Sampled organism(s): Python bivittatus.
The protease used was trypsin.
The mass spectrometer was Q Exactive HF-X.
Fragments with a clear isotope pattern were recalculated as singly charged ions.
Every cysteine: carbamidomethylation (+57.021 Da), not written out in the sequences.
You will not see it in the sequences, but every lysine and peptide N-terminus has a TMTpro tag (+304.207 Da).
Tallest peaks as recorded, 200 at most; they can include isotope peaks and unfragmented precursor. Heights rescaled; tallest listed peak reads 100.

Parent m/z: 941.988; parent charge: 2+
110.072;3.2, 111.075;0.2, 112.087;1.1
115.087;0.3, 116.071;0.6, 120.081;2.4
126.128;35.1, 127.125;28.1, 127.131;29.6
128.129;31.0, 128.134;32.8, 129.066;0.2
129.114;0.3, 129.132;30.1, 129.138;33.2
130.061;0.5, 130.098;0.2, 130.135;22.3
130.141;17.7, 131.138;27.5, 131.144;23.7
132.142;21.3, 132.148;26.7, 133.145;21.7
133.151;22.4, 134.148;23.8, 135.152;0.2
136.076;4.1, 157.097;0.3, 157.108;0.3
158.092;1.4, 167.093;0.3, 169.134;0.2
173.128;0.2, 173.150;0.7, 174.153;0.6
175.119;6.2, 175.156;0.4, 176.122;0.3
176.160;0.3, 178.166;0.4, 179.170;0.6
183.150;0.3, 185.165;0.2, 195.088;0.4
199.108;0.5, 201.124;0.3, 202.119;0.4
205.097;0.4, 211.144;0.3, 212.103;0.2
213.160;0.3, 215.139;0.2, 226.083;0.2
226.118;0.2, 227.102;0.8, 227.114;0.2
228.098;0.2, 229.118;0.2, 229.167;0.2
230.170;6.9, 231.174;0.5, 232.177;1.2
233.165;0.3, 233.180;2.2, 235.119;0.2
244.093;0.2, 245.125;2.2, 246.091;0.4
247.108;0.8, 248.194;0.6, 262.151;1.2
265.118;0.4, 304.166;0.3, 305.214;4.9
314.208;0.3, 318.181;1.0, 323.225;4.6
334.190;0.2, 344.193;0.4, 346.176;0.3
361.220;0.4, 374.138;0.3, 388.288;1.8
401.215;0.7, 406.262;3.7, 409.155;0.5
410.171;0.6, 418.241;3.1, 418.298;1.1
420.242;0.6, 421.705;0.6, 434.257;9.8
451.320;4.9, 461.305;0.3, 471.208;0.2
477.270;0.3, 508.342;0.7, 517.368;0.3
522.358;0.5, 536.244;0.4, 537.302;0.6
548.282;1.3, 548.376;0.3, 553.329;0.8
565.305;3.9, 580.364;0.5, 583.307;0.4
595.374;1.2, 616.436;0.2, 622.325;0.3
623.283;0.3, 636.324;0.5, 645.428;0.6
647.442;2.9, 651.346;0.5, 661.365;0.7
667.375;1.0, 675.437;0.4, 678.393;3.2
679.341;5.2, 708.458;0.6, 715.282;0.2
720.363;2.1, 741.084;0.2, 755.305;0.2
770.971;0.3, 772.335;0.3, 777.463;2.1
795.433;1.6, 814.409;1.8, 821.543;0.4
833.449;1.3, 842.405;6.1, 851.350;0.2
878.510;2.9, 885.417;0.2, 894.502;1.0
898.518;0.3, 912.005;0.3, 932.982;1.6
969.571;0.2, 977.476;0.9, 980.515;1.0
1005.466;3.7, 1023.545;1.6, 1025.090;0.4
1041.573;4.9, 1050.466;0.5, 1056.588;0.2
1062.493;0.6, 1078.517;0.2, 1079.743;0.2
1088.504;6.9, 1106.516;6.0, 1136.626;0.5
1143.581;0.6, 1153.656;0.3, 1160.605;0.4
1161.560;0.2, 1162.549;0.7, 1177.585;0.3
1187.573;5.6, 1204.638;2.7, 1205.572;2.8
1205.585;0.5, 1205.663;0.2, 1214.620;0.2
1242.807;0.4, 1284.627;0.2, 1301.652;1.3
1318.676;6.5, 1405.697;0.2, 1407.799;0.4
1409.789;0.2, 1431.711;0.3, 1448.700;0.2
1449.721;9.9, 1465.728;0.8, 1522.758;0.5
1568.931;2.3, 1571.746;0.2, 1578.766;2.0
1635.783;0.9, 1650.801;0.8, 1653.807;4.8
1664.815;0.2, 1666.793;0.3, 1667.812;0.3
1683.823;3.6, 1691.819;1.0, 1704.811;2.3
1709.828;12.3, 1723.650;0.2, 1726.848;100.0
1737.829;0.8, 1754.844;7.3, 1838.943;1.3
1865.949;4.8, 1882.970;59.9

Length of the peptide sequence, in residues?
Peptide length = 13 residues.

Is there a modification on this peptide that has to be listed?
No.

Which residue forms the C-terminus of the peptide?
Arginine [R].

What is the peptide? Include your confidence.
#1 EMNYYTVLFGVSR	near certain

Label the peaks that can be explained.
- 1882.970: prec
- 126.128: tag reporter
- 129.138: tag reporter
- 128.134: tag reporter
- 128.129: tag reporter
- 129.132: tag reporter
- 127.131: tag reporter
- 127.125: tag reporter
- 131.138: tag reporter
- 132.148: tag reporter
- 134.148: tag reporter
- 131.144: tag reporter
- 133.151: tag reporter
- 130.135: tag reporter
- 133.145: tag reporter
- 132.142: tag reporter
- 130.141: tag reporter
- 1449.721: y12
- 434.257: b1
- 1088.504: b6-H2O
- 1318.676: b8
- 175.119: y1
- 842.405: b4
- 1106.516: b6
- 1187.573: b7-H2O
- 679.341: b3
- 305.214: intact tag
- 1041.573: y9
- 136.076: immonium Y
- 406.262: a1
- 1005.466: b5
- 678.393: y6
- 418.241: y4
- 878.510: y8
- 1204.638: y10
- 120.081: immonium F
- 245.125: y2-NH3
- 777.463: y7
- 814.409: a4
- 932.982: prec-H2O++
- 158.092: y1-NH3
- 1301.652: b8-NH3
- 548.282: y5-NH3
- 262.151: y2
- 112.087: immonium R-NH3
- 318.181: LFG internal
- 1691.819: b12-NH3
- 977.476: a5
- 1465.728: b9
- 661.365: y6-NH3
- 401.215: y4-NH3
- 537.302: a2
- 1205.585: b7
- 409.155: MNY internal
- 1522.758: b10
- 651.346: a3
- 344.193: y3-NH3
- 361.220: y3
- 157.108: y1-H2O
- 304.166: FGV internal
- 1177.585: a7
- 176.122: y1 isotope
- 129.114: immonium R
- 477.270: YTVL internal
- 1431.711: y12-H2O
- 314.208: TVL internal
- 135.152: tag reporter
- 1448.700: b9-NH3
- 1078.517: a6

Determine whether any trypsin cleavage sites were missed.
There are none.

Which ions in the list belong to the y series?
y1, y2, y3, y4, y6, y7, y8, y9, y10 and y12.